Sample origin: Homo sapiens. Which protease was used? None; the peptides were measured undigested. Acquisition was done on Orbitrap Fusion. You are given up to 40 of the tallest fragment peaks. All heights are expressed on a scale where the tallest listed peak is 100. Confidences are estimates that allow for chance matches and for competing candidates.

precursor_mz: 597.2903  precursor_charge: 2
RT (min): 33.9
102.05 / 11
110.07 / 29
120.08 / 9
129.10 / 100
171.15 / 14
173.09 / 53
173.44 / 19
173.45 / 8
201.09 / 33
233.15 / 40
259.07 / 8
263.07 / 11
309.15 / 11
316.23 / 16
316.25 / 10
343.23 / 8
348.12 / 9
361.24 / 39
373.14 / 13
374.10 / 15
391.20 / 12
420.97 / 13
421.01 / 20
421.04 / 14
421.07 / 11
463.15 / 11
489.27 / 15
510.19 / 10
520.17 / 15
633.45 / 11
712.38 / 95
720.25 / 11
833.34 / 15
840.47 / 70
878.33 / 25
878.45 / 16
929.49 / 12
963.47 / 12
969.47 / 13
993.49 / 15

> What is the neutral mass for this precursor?
It is 1192.566 Da, since (m/z − 1.00728) × 2 gives that value.

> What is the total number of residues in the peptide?
A total of 10 residues.

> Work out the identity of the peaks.
102.05,imm E
173.09,a_2
201.09,b_2
233.15,y_2
343.23,y_3-H2O
348.12,b_3
361.24,y_3
373.14,int(DEQ)
463.15,b_4
520.17,int(M(+15.99)DEQ)
720.25,b_6
833.34,b_7
929.49,y_8-CH4SO
993.49,y_8

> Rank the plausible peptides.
{"AEM(+15.99)DEQIKTI": "99%"}

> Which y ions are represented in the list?
y2, y3 and y8.

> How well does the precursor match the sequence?
Error in ppm: +1.2 (calculated m/z 597.2896).